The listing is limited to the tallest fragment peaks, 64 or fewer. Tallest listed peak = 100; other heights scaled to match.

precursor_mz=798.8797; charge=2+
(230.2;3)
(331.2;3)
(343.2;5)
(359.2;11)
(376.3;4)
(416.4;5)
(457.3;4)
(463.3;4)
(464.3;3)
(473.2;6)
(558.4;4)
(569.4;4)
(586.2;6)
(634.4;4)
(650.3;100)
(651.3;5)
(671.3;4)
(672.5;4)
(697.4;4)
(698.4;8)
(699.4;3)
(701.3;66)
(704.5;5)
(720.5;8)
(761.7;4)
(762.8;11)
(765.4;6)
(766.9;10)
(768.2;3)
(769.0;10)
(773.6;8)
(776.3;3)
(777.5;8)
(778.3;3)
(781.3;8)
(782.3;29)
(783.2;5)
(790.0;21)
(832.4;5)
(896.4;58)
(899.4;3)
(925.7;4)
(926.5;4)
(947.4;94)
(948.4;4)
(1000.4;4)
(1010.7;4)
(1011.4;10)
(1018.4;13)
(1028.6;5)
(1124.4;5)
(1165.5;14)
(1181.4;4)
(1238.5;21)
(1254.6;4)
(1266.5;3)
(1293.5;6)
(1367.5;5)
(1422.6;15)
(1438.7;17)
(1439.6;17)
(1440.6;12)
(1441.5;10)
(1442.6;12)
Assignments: 650.3 -> y5, 765.4 -> y6, 896.4 -> y7, 1011.4 -> y8, 1124.4 -> y9, 1181.4 -> y10, 1238.5 -> y11, 359.2 -> b1, 473.2 -> b3, 586.2 -> b4, 701.3 -> b5, 832.4 -> b6, 947.4 -> b7, 1018.4 -> b8, 1165.5 -> b9, 1293.5 -> b10, 1422.6 -> b11, 1000.4 -> b8-H2O, 331.2 -> a1, 558.4 -> a4, 790.0 -> precursor-H2O²⁺, 651.3 -> y5 iso1, 948.4 -> b7 iso1
First choice: [+229.1629]-EGGIDMDAFQER - confident, 99%
Share of listed intensity explained: 64%
Cleavages seen: 11 of 11
From protein: General transcription factor IIE subunit 1 (GTF2E1, P29083)
Species: Homo sapiens
Precursor neutral mass: 1595.745 Da

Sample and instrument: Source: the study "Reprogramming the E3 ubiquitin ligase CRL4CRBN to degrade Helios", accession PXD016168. The sample analysed here came from Homo sapiens. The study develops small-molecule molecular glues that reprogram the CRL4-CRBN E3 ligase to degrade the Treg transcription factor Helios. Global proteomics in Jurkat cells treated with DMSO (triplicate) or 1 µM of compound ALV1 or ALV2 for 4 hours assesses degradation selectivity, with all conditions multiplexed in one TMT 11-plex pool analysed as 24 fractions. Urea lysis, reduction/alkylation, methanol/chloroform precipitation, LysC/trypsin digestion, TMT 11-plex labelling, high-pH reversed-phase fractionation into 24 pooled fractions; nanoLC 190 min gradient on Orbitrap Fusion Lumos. Experimental condition: run type: fraction series; strain: Jurkat; material: cells; health: T-cell acute lymphoblastic leukemia cell line; time: 4 hours; tmt channels: vehicle (DMSO) x3, ALV1 1 µM, ALV2 1 µM; fraction: 6. Proteins were digested with trypsin. Spectra were recorded on Orbitrap Fusion Lumos using CID fragmentation. Expect fragment mass errors of up to 0.5 m/z.